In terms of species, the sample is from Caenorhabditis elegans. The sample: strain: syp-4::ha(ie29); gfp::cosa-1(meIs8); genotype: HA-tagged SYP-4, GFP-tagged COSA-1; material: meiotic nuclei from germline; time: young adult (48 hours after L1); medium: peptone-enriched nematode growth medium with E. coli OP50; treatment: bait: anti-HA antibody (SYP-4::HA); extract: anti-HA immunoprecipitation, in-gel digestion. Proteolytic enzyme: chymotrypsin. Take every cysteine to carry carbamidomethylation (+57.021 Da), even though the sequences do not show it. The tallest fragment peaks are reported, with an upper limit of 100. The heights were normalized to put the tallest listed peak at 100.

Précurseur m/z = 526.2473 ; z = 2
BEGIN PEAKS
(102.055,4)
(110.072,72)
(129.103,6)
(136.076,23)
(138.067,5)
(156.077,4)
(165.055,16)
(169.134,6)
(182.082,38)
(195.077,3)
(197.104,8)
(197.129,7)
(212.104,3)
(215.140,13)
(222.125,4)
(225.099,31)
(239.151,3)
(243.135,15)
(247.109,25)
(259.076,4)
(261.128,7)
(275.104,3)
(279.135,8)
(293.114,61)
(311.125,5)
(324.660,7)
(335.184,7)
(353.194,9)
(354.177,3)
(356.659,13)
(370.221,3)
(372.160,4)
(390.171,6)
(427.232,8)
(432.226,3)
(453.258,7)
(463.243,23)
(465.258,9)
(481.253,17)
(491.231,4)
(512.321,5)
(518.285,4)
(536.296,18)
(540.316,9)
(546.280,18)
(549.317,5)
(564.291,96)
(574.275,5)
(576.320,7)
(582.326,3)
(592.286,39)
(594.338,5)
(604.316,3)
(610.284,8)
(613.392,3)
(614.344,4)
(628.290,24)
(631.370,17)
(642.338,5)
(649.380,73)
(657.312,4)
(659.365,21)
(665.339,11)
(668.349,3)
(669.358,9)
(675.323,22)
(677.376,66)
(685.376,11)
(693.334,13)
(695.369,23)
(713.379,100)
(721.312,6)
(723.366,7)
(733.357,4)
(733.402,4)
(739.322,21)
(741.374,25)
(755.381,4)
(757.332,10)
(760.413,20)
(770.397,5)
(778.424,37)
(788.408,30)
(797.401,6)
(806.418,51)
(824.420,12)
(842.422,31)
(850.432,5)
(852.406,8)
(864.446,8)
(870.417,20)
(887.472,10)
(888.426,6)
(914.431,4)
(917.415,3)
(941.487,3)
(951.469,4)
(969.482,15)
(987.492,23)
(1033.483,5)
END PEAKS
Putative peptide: HSKQM(ox)LEY
P(correct): 99%
PTMs: oxidation on M5; Elemental formula: C45H70N12O15S; Error: -0.4 ppm; Protein match: Succinate--CoA ligase [ADP/GDP-forming] subunit alpha, mitochondrial (sucl-2, O02642); Location: 50-57; Species: Caenorhabditis elegans
Peaks accounted for: 102.055: imm(E), 110.072: imm(H), 136.076: imm(Y), 182.082: y(1), 197.104: a(2), 225.099: b(2), 293.114: y(2)-18, 311.125: y(2), 335.184: b(3)-18, 353.194: b(3), 372.160: int. M(ox)LE-18, 390.171: int. M(ox)LE, 453.258: a(4), 463.243: b(4)-18, 481.253: b(4), 491.231: int. SKQM(ox), 564.291: b(5)-64, 610.284: b(5)-18, 628.290: b(5), 677.376: b(6)-64, 713.379: a(6), 723.366: b(6)-18, 741.374: b(6), 806.418: b(7)-64, 842.422: a(7), 850.432: y(7)-64, 852.406: b(7)-18, 870.417: b(7), 914.431: y(7)